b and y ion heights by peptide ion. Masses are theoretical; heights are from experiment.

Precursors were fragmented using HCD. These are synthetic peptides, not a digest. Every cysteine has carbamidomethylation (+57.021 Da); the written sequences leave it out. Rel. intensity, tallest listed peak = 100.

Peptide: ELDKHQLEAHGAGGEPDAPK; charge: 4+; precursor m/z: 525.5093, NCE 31
147.113;14.0 [y(1)]
243.134;2.9 [b(2)]
244.166;88.3 [y(2)]
264.145;63.3 [y(5)²⁺]
315.203;54.3 [y(3)]
401.204;5.1 [b(10)³⁺]
420.211;2.1 [b(11)³⁺]
430.230;20.9 [y(4)]
449.717;1.5 [y(10)²⁺]
518.246;11.1 [y(11)²⁺]
527.282;100.0 [y(5)]
538.594;12.1 [y(16)³⁺]
553.765;5.8 [y(12)²⁺]
581.292;8.4 [y(17)³⁺]
601.302;6.0 [b(10)²⁺]
618.286;8.4 [y(13)²⁺]
619.290;2.0 [b(18)³⁺]
619.634;30.3 [y(18)³⁺]
656.325;16.9 [y(6)]
657.329;10.7 [y(19)³⁺]
674.828;17.8 [y(14)²⁺]
713.346;56.1 [y(7)]
722.352;9.0 [b(14)²⁺]
738.857;6.6 [y(15)²⁺]
770.368;53.1 [y(8)]
786.874;18.0 [b(15)²⁺]
807.387;14.6 [y(16)²⁺]
841.405;11.2 [y(9)]
892.914;2.7 [b(17)²⁺]
898.427;27.9 [y(10)]
1064.537;1.9 [b(9)]

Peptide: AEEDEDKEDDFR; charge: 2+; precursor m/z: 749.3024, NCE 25
175.119;4.6 [y(1)]
201.087;14.5 [b(2)]
322.187;100.0 [y(2)]
330.130;3.4 [b(3)]
405.193;0.5 [y(6)²⁺]
437.214;8.8 [y(3)]
445.157;4.7 [b(4)]
462.707;1.2 [y(7)²⁺]
527.228;2.7 [y(8)²⁺]
552.241;5.9 [y(4)]
574.199;3.7 [b(5)]
584.741;13.7 [y(9)²⁺]
649.263;37.0 [y(10)²⁺]
681.284;11.6 [y(5)]
689.226;6.5 [b(6)]
713.784;9.5 [y(11)²⁺]
809.379;12.9 [y(6)]
817.321;1.9 [b(7)]
924.406;11.3 [y(7)]
946.364;4.1 [b(8)]
1053.448;7.5 [y(8)]
1061.391;7.0 [b(9)]
1168.475;8.0 [y(9)]
1176.417;55.8 [b(10)]
1297.518;7.3 [y(10)]
1323.486;1.3 [b(11)]

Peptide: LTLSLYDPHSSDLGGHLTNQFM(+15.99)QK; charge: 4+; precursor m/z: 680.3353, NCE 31
147.113;10.3 [y(1)]
215.139;98.8 [b(2)]
275.171;7.9 [y(2)]
422.207;14.7 [y(3)]
581.787;7.8 [y(9)²⁺]
605.953;16.1 [y(16)³⁺]
638.304;100.0 [y(17)³⁺]
695.351;33.3 [y(12)²⁺]
697.334;8.7 [y(5)]
731.001;31.5 [y(19)³⁺]
768.695;29.9 [y(20)³⁺]
796.380;10.5 [y(14)²⁺]
797.706;33.8 [y(21)³⁺]
811.377;27.1 [y(6)]
835.401;9.6 [y(22)³⁺]
839.896;47.0 [y(15)²⁺]
908.426;24.9 [y(16)²⁺]
912.424;77.1 [y(7)]
956.952;99.4 [y(17)²⁺]
1025.508;13.8 [y(8)]

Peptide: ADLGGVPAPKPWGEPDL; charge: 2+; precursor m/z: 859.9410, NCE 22
247.129;0.3 [y(2)]
300.155;1.0 [b(3)]
344.182;30.4 [y(3)]
357.177;1.3 [b(4)]
414.198;6.1 [b(5)]
473.224;0.8 [y(4)]
513.267;73.9 [b(6)]
530.246;1.4 [y(5)]
603.811;9.8 [y(11)²⁺]
610.320;1.0 [b(7)]
653.346;2.3 [y(12)²⁺]
681.357;5.0 [b(8)]
688.354;1.2 [b(14)²⁺]
710.367;1.5 [y(14)²⁺]
736.880;1.2 [b(15)²⁺]
766.909;3.1 [y(15)²⁺]
794.394;3.3 [b(16)²⁺]
813.378;3.3 [y(7)]
906.504;1.1 [b(10)]
941.473;0.3 [y(8)]
1038.526;8.5 [y(9)]
1109.563;1.3 [y(10)]
1189.636;2.9 [b(12)]
1206.615;100.0 [y(11)]
1246.658;0.7 [b(13)]
1305.684;1.0 [y(12)]
1362.705;1.2 [y(13)]
1375.700;14.5 [b(14)]
1419.727;0.8 [y(14)]

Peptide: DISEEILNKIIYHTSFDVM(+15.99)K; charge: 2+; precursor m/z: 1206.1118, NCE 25
294.148;44.3 [y(2)]
393.217;69.2 [y(3)]
574.235;55.0 [b(5)]
687.320;66.4 [b(6)]
742.344;54.4 [y(6)]
843.392;34.0 [y(7)]
980.451;81.0 [y(8)]
1010.007;33.2 [b(17)²⁺]
1092.056;28.5 [y(18)²⁺]
1133.059;53.4 [b(19)²⁺]
1143.514;92.1 [y(9)]
1148.598;52.4 [y(19)²⁺]
1155.626;83.7 [b(10)]
1256.598;100.0 [y(10)]
1268.710;97.2 [b(11)]
1369.682;65.1 [y(11)]
1431.773;42.8 [b(12)]

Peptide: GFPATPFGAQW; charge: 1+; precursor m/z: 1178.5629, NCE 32
205.097;5.9 [y(1)]
302.150;43.1 [b(3)]
333.156;17.5 [y(2)]
373.187;48.0 [b(4)]
404.193;12.8 [y(3)]
461.214;4.0 [y(4)]
474.235;19.1 [b(5)]
571.287;5.2 [b(6)]
608.283;6.4 [y(5)]
705.336;100.0 [y(6)]
718.356;1.8 [b(7)]
775.377;1.6 [b(8)]
806.383;16.5 [y(7)]
846.414;2.8 [b(9)]
974.473;15.1 [y(9)]